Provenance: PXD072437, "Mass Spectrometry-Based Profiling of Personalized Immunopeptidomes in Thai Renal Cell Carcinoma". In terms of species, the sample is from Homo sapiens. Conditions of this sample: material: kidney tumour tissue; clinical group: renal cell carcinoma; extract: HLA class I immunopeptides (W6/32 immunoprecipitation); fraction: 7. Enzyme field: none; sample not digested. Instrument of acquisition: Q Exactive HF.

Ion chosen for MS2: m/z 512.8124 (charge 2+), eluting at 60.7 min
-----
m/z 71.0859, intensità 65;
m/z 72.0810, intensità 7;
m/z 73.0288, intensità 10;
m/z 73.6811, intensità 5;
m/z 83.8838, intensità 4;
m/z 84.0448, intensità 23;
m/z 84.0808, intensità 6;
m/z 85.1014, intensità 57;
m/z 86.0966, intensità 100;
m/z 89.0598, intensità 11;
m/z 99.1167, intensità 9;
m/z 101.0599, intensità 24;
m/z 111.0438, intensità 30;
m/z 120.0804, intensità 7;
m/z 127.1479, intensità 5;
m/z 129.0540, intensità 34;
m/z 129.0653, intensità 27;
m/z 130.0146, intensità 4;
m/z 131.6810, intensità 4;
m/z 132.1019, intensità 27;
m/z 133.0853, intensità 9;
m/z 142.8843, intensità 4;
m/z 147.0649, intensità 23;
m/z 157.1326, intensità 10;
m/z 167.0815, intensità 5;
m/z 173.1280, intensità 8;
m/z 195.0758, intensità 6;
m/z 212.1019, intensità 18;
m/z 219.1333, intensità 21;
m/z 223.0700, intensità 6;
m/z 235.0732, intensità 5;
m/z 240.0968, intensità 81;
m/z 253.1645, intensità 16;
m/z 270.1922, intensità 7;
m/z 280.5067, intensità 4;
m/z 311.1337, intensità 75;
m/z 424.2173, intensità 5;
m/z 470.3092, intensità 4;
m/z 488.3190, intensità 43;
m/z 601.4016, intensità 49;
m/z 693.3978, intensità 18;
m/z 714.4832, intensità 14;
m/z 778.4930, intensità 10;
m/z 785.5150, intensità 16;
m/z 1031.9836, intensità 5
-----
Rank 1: [Gln->pyro-Glu]-QQALLRISL
P(correct): 99%
Error: +2.5 ppm
Share of listed intensity explained: 55%
Cleavages seen: 7 of 8
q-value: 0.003
From protein: SERTA domain-containing protein 3 (SERTAD3, Q9UJW9)
Measured neutral mass: 1023.610 Da
Order taken from the database: Q1-Q2
Peaks accounted for:
84.0448,a1
86.0966,Imm-L/I
132.1019,y1
212.1019,a2
219.1333,y2
223.0700,b2-NH3
240.0968,b2
270.1922,int. LR
311.1337,b3
424.2173,b4
470.3092,y4-H2O
488.3190,y4
601.4016,y5
693.3978,b6
714.4832,y6
785.5150,y7